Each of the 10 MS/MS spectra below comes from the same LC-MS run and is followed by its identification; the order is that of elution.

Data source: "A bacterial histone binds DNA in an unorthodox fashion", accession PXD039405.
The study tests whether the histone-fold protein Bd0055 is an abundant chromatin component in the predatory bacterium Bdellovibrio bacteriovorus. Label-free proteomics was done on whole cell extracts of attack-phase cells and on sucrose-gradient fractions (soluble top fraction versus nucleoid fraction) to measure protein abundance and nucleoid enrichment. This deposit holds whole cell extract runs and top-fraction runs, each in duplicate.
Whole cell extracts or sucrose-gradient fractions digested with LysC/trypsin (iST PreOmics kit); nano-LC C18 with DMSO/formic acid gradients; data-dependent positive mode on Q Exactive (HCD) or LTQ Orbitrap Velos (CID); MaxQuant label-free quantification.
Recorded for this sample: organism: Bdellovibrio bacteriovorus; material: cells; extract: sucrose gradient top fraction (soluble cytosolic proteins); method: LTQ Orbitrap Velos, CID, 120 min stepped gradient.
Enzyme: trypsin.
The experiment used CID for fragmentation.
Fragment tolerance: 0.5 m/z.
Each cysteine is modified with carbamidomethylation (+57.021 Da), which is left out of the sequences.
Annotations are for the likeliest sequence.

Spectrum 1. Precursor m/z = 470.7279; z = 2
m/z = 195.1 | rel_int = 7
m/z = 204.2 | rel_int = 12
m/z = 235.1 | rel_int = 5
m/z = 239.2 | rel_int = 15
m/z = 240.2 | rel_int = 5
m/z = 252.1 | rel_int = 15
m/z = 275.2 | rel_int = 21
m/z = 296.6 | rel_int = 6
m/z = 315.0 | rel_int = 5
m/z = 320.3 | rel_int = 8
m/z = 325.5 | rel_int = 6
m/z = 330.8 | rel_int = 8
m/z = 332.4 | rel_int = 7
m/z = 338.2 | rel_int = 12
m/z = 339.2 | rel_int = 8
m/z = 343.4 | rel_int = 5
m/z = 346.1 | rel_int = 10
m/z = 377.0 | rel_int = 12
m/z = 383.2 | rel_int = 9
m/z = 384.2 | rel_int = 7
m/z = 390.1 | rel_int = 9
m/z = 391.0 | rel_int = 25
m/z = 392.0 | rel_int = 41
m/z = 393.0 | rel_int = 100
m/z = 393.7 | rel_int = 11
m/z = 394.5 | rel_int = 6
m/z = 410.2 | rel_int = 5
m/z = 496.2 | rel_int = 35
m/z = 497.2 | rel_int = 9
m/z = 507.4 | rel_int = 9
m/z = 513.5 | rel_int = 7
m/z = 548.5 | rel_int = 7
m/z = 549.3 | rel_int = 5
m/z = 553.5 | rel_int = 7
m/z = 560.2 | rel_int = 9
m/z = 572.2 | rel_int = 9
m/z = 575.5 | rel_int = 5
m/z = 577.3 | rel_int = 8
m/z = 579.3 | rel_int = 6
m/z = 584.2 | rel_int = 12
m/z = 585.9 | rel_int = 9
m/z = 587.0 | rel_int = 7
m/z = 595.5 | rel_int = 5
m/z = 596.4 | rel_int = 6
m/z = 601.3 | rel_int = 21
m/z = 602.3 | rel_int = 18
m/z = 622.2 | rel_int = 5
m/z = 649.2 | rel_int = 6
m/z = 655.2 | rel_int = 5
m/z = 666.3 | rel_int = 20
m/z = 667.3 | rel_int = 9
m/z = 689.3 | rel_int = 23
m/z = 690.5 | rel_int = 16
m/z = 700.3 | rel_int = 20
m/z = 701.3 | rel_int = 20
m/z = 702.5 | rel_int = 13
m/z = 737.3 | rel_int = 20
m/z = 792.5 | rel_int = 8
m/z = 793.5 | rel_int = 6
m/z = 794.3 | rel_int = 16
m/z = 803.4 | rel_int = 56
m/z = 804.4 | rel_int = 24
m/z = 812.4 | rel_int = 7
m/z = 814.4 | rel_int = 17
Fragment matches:
y2	204.2
y3	275.2
y4	346.1
y6	560.2
y7	689.3
y8	803.4
b2	252.1
b4	496.2
b6	666.3
b7	737.3
b8	794.3
b2-NH3	235.1
b6-NH3	649.2
b4 13C	497.2
b6 13C	667.3
y8 13C	804.4
Top candidate: HNEDVAAGK
Probability correct: 99%
Share of listed intensity explained: 33%
Residues the ladder does not order: none

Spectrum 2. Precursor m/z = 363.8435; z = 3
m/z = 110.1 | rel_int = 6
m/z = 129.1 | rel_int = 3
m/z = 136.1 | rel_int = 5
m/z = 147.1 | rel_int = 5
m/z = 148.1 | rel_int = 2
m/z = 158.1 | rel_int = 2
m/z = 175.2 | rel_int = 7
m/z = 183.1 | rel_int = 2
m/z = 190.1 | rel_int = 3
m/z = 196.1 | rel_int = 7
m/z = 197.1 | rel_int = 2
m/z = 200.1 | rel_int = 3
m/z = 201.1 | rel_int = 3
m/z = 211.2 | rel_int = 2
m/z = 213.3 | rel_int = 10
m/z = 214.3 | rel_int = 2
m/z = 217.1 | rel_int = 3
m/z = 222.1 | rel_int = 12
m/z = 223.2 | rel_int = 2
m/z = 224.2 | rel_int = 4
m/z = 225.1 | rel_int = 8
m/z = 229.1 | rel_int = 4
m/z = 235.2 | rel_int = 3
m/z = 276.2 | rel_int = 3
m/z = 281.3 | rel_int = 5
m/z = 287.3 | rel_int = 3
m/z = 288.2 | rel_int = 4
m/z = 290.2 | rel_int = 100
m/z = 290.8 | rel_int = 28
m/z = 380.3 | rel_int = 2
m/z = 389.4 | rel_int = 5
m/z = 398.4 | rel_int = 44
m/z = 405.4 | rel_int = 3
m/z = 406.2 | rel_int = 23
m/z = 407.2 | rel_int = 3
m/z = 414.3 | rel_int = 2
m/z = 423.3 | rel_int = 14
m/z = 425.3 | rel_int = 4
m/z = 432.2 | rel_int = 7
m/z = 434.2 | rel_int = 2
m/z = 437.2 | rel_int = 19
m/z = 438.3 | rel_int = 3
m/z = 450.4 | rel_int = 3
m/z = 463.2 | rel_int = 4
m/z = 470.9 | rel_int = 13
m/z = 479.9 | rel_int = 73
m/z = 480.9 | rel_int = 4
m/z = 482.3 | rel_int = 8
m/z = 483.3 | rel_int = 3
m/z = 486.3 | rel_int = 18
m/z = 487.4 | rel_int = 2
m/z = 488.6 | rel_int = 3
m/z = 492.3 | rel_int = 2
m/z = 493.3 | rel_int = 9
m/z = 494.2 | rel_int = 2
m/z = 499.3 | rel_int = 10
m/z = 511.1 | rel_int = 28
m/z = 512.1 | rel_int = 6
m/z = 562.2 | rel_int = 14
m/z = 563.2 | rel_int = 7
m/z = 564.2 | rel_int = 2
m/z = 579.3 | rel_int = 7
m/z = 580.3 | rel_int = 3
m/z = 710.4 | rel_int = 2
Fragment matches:
y1	175.2
y2	288.2
y3	425.3
y3²⁺	213.3
y4	482.3
y5	579.3
y5²⁺	290.2
y7²⁺	398.4
y8²⁺	479.9
b4	511.1
y5-NH3	562.2
y8-H2O²⁺	470.9
immonium H	110.1
immonium Y	136.1
y4 13C	483.3
b4 13C	512.1
y5 13C	580.3
Top candidate: MYTDPGHIR
Probability correct: 99%
Share of listed intensity explained: 56%
Residues the ladder does not order: T3-D4

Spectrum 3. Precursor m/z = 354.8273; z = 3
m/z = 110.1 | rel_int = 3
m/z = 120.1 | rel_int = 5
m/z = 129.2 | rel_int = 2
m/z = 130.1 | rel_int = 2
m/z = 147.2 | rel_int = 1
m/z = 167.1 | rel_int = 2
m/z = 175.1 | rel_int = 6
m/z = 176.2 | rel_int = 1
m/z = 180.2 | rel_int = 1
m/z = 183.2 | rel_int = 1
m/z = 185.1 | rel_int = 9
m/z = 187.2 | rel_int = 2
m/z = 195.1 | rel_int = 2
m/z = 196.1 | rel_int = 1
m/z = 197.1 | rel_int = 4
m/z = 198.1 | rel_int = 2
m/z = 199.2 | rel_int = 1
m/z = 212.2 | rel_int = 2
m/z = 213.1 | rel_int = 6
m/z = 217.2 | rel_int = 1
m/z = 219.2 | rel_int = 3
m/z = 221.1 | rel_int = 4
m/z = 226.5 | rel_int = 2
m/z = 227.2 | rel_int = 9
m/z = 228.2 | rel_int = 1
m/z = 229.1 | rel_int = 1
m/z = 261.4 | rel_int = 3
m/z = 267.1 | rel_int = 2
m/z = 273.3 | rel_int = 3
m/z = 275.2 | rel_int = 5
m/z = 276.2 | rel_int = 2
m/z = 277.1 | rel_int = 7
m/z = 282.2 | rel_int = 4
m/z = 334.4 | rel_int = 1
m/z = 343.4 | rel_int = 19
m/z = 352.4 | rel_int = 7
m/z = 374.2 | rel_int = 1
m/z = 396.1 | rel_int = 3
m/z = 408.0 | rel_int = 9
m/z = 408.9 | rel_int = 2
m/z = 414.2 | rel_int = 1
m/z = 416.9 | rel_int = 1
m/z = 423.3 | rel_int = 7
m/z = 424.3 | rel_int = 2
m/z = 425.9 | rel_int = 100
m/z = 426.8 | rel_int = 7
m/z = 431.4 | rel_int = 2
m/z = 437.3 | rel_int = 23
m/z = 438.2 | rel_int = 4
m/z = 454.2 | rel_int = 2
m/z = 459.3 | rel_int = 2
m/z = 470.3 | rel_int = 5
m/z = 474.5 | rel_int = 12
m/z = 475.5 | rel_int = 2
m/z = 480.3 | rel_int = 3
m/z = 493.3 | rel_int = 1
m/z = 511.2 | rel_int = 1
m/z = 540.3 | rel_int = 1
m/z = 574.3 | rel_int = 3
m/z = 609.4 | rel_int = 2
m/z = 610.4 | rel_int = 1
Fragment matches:
y1	175.1
y3	437.3
y4	574.3
y5²⁺	352.4
y6²⁺	425.9
y7²⁺	474.5
b2	213.1
y5-H2O²⁺	343.4
b2-H2O	195.1
a2	185.1
immonium H	110.1
immonium F	120.1
y3 13C	438.2
Top candidate: DPFEHFDR
Probability correct: 99%
Share of listed intensity explained: 61%
Residues the ladder does not order: F6-D7

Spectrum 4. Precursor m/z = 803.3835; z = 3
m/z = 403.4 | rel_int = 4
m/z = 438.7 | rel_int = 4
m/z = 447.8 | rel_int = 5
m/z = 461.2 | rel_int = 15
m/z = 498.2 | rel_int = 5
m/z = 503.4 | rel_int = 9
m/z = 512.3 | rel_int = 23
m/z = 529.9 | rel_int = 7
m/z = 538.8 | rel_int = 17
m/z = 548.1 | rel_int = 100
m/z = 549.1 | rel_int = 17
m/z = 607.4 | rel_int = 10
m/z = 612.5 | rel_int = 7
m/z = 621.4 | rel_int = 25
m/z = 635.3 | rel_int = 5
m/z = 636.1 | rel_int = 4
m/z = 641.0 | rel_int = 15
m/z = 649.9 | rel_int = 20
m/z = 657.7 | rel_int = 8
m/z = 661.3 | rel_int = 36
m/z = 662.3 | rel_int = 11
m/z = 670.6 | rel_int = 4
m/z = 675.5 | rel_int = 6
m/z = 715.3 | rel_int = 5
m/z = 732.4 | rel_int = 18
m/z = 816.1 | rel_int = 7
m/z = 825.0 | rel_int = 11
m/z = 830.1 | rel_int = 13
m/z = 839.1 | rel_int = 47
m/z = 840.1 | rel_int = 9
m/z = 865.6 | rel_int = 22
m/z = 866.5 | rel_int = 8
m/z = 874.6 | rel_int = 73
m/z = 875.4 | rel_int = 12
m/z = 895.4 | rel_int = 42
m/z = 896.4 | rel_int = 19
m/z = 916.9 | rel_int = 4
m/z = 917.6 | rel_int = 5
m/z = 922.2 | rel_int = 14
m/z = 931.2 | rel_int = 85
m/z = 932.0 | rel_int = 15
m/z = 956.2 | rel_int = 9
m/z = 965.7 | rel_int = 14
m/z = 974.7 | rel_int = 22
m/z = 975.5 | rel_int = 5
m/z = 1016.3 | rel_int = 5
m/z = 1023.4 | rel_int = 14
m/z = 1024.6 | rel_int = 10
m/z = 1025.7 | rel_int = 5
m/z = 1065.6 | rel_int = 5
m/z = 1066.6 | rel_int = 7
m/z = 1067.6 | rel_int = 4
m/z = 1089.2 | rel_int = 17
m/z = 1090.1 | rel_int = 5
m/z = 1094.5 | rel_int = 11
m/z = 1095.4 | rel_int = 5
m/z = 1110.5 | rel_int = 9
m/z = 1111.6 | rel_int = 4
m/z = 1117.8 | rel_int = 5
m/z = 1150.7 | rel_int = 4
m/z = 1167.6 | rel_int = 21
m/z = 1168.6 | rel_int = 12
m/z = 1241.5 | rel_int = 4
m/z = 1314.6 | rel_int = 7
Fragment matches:
y4	461.2
y6	661.3
y7	732.4
y8	895.4
y10	1110.5
y11	1167.6
y12	1314.6
y12²⁺	657.7
y18²⁺	956.2
b4	498.2
b5	635.3
b8²⁺	447.8
b10	1094.5
b11	1241.5
b11²⁺	621.4
b12²⁺	649.9
b15²⁺	839.1
b16²⁺	874.6
b17²⁺	931.2
b18²⁺	974.7
b20²⁺	1089.2
b21²⁺	1117.8
y7-NH3	715.3
b12-H2O²⁺	641.0
b16-H2O²⁺	865.6
b9²⁺ or y9²⁺	512.3
b10²⁺ or y5	548.1
b9 or y9	1023.4
y6 13C	662.3
y8 13C	896.4
b10 13C	1095.4
y10 13C	1111.6
y11 13C	1168.6
Top candidate: ERPDHSTAEAFGSQYAISTQGR
Probability correct: 99%
Share of listed intensity explained: 74%
Residues the ladder does not order: E1-D4, S6-A8, E9-A10, S13-Q14, T19-Q20

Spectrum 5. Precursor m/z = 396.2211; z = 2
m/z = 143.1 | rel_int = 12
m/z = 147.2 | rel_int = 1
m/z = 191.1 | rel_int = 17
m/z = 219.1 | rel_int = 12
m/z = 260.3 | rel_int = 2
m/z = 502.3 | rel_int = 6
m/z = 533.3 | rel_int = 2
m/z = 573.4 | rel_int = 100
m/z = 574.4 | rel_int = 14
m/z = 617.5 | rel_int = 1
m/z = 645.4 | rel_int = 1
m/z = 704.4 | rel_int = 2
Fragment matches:
y1	147.2
y2	260.3
y4	502.3
y5	573.4
y6	704.4
b2	219.1
b6	645.4
a2	191.1
y5 13C	574.4
Top candidate: SMAELLK
Probability correct: 99%
Share of listed intensity explained: 91%
Residues the ladder does not order: E4-L5

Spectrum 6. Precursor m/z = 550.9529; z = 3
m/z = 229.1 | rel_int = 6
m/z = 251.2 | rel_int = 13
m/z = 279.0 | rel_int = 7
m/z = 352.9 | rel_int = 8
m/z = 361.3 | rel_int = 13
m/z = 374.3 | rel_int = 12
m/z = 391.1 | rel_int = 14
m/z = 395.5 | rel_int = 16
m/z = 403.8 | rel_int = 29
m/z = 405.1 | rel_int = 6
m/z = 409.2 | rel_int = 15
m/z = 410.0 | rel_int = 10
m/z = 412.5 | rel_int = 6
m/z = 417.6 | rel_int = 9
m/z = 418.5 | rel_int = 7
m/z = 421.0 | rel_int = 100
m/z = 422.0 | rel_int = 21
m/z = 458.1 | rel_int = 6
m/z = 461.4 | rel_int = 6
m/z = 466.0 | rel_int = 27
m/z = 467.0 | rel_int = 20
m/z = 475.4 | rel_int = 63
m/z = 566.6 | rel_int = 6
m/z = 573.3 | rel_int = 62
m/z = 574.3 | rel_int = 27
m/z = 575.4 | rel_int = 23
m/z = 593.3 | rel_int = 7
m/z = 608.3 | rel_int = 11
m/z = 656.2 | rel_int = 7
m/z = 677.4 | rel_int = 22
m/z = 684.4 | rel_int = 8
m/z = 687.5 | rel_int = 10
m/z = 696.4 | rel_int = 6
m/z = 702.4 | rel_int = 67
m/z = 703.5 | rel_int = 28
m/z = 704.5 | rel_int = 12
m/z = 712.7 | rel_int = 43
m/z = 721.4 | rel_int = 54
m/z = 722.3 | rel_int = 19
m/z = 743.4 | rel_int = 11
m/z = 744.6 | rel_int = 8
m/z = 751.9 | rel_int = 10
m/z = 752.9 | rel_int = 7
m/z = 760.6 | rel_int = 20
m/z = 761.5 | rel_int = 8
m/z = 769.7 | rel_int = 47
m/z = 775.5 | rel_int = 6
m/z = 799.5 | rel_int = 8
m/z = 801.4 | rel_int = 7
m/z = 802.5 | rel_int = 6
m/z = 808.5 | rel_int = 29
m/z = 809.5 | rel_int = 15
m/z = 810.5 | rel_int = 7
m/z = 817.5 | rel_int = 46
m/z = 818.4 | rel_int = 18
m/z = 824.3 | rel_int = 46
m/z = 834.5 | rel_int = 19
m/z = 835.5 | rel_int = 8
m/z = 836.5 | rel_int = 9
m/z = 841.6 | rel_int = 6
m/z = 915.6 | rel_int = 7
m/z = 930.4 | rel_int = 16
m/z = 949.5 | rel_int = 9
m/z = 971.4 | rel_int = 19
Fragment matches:
y3	374.3
y5	573.3
y6	702.4
y7	817.5
y8	930.4
y8²⁺	466.0
y12²⁺	712.7
y13²⁺	769.7
b5	593.3
b6	721.4
b6²⁺	361.3
b7	834.5
b7²⁺	417.6
b8	949.5
b8²⁺	475.4
b12²⁺	696.4
y6-H2O	684.4
y7-H2O	799.5
y13-H2O²⁺	760.6
b12-H2O²⁺	687.5
y5 13C	574.3
y6 13C	703.5
b6 13C	722.3
y7 13C	818.4
b7 13C	835.5
Top candidate: LNDHLQLDEAQNLK
Probability correct: 99%
Share of listed intensity explained: 53%
Residues the ladder does not order: D3-L5, A10-Q11, L13-K14

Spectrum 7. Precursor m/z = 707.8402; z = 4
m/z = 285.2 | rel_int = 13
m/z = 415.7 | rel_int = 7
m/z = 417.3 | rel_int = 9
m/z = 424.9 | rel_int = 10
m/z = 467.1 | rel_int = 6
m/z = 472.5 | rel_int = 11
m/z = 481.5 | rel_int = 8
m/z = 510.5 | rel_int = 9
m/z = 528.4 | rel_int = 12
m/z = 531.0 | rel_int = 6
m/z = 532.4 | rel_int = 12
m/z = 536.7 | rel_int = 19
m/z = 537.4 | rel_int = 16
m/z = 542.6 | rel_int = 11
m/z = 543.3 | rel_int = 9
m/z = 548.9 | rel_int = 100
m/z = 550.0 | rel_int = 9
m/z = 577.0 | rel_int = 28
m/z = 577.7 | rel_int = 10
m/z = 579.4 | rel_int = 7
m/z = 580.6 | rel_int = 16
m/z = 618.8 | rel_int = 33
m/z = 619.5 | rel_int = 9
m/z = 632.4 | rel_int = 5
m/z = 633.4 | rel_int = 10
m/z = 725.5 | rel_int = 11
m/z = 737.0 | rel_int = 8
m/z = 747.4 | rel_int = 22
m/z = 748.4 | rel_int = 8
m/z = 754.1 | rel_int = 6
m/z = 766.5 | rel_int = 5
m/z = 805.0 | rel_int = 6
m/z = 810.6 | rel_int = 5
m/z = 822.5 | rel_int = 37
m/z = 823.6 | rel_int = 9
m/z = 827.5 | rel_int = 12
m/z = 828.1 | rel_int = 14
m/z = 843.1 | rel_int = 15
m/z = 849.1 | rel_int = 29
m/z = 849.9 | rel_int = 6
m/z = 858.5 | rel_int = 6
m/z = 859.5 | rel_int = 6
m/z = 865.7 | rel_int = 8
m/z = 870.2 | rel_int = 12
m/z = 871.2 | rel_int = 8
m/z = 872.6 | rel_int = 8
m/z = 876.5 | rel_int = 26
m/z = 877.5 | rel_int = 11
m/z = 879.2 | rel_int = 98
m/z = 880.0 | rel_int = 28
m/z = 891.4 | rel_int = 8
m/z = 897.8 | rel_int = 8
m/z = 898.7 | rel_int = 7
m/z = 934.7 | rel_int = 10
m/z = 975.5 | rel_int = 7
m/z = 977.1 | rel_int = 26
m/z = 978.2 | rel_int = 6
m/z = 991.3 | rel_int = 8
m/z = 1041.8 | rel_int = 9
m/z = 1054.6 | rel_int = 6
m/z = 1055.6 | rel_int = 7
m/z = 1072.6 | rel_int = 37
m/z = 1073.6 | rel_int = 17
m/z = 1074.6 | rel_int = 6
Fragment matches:
y3	417.3
y4	532.4
y7	876.5
y8	975.5
y9	1072.6
y14²⁺	827.5
y16²⁺	934.7
y17²⁺	991.3
b2	285.2
b8²⁺	424.9
b9²⁺	481.5
b10²⁺	531.0
b15²⁺	822.5
b15³⁺	548.9
b16²⁺	879.2
b17³⁺	618.8
b18²⁺	977.1
y7-H2O	858.5
y7-NH3	859.5
y9-H2O	1054.6
y9-NH3	1055.6
b16-H2O²⁺	870.2
y5 or b6	633.4
y6 or b7	747.4
y18²⁺ or b19²⁺	1041.8
y7 13C	877.5
y9 13C	1073.6
Top candidate: HFPGHGNTIVDSHEDLPVENTDLER
Probability correct: 99%
Share of listed intensity explained: 59%
Residues the ladder does not order: H1-F2, P3-T8, S12-D15, E19-T21, L23-R25

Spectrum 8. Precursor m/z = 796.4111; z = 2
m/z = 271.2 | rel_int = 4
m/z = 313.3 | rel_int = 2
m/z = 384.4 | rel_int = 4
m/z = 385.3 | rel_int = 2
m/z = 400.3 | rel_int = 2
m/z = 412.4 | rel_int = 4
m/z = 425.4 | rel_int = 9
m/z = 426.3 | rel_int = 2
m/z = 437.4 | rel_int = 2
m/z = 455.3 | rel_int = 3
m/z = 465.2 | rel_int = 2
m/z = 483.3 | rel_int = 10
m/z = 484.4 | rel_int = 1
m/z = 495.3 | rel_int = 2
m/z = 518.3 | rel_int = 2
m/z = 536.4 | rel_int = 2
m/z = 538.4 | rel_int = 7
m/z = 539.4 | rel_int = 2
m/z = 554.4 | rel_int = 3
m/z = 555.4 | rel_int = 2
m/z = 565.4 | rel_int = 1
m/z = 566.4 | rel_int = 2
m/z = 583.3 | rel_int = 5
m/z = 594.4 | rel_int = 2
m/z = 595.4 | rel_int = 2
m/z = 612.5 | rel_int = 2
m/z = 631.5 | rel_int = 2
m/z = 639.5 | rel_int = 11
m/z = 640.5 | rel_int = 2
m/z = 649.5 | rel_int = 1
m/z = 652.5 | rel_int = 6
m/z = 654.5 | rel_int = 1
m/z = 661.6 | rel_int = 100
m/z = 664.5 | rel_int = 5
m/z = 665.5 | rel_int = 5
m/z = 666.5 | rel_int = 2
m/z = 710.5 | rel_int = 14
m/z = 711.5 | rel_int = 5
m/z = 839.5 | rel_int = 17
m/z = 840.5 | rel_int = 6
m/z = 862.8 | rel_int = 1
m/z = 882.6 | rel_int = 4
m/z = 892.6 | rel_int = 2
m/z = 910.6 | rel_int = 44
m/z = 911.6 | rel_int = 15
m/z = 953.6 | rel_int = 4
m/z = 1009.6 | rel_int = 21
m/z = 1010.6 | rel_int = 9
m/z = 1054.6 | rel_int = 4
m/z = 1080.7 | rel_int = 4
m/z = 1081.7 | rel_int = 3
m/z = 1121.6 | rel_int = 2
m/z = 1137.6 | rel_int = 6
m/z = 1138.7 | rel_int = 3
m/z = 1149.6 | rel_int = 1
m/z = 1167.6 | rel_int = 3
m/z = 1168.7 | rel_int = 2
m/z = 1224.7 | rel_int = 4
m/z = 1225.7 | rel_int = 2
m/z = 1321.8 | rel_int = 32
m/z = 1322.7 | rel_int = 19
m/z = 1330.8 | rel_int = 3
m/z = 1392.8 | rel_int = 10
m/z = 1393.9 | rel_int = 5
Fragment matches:
y3	425.4
y4	538.4
y5	639.5
y6	710.5
y7	839.5
y8	910.6
y9	1009.6
y10	1080.7
y11	1137.6
y12	1224.7
y13	1321.8
y13²⁺	661.6
y14	1392.8
b3	271.2
b5	455.3
b7	583.3
b10	882.6
b11	953.6
b12	1054.6
b13	1167.6
b14	1330.8
y8-H2O	892.6
y13-H2O²⁺	652.5
b8-H2O	664.5
b8-NH3	665.5
y3 13C	426.3
y4 13C	539.4
y5 13C	640.5
b8-NH3 13C	666.5
y6 13C	711.5
y7 13C	840.5
y8 13C	911.6
y9 13C	1010.6
y10 13C	1081.7
y11 13C	1138.7
b13 13C	1168.7
y12 13C	1225.7
y13 13C	1322.7
y14 13C	1393.9
Top candidate: AQAPSGAVAEATLYSR
Probability correct: 99%
Share of listed intensity explained: 88%
Residues the ladder does not order: A1-Q2, S15-R16

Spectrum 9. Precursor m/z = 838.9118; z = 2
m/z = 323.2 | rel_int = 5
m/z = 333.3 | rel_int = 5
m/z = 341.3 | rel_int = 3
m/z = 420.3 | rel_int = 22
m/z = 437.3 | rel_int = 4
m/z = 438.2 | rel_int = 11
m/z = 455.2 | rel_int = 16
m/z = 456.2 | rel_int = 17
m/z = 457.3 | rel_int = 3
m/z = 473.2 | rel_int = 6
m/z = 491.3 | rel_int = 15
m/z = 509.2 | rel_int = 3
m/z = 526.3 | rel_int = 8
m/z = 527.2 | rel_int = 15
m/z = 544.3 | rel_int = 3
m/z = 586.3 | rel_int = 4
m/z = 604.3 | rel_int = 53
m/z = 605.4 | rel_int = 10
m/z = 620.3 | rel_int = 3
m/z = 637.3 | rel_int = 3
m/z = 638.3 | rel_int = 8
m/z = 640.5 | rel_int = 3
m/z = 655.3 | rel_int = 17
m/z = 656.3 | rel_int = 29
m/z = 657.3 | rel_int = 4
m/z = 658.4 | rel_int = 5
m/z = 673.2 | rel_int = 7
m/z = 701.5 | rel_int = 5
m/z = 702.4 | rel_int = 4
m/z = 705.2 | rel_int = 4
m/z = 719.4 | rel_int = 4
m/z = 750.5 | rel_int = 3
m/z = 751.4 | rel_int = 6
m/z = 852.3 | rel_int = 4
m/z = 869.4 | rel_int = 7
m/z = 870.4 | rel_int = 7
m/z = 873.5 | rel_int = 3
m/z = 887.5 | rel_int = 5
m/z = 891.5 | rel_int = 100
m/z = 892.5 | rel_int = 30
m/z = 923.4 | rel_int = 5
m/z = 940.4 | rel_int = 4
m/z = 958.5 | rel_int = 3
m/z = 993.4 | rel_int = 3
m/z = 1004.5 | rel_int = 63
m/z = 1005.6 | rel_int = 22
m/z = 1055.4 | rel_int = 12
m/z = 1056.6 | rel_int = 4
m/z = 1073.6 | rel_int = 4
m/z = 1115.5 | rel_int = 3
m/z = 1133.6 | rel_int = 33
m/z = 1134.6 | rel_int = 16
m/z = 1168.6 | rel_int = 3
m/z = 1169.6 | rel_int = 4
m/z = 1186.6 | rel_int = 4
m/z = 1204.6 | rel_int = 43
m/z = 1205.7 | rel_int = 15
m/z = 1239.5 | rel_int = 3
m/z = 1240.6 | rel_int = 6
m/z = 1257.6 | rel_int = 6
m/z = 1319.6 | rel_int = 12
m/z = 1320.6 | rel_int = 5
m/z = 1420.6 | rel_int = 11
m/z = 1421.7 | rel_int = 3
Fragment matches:
y3	333.3
y4	420.3
y5	491.3
y6	604.3
y7	719.4
y9	891.5
y10	1004.5
y11	1133.6
y12	1204.6
y13	1319.6
y14	1420.6
b6	544.3
b7	673.2
b9	887.5
b10	958.5
b13	1257.6
y6-H2O	586.3
y9-H2O	873.5
y11-H2O	1115.5
b4-NH3	341.3
b5-H2O	455.2
b5-NH3	456.2
b6-H2O	526.3
b6-NH3	527.2
b7-H2O	655.3
b7-NH3	656.3
b9-H2O	869.4
b10-H2O	940.4
b11-H2O	1055.4
b12-H2O	1168.6
b12-NH3	1169.6
b13-H2O	1239.5
b13-NH3	1240.6
b5-NH3 13C	457.3
y6 13C	605.4
b7-NH3 13C	657.3
y9 13C	892.5
y10 13C	1005.6
y11 13C	1134.6
y12 13C	1205.7
y13 13C	1320.6
y14 13C	1421.7
Top candidate: QGATDAEITADLASASR
Probability correct: 99%
Share of listed intensity explained: 86%
Residues the ladder does not order: Q1-A3, A15-R17

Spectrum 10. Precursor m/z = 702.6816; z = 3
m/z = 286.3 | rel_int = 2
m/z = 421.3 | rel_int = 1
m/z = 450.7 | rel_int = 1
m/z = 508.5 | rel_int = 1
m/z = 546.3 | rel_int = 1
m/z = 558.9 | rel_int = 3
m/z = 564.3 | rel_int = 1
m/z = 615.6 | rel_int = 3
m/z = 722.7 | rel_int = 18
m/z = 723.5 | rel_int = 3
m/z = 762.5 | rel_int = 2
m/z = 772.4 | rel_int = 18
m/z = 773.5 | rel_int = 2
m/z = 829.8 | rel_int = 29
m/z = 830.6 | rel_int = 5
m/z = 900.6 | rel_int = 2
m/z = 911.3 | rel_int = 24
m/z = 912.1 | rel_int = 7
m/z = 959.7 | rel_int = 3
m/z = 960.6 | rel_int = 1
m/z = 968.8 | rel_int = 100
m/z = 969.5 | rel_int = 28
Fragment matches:
y9²⁺	558.9
y10²⁺	615.6
y12²⁺	722.7
y14²⁺	829.8
y15²⁺	911.3
y16²⁺	968.8
b5	564.3
b7	762.5
y16-H2O²⁺	959.7
Top candidate: GIDYDVVDLTDKPEEIER
Probability correct: 99%
Share of listed intensity explained: 72%
Residues the ladder does not order: G1-I2, T10-R18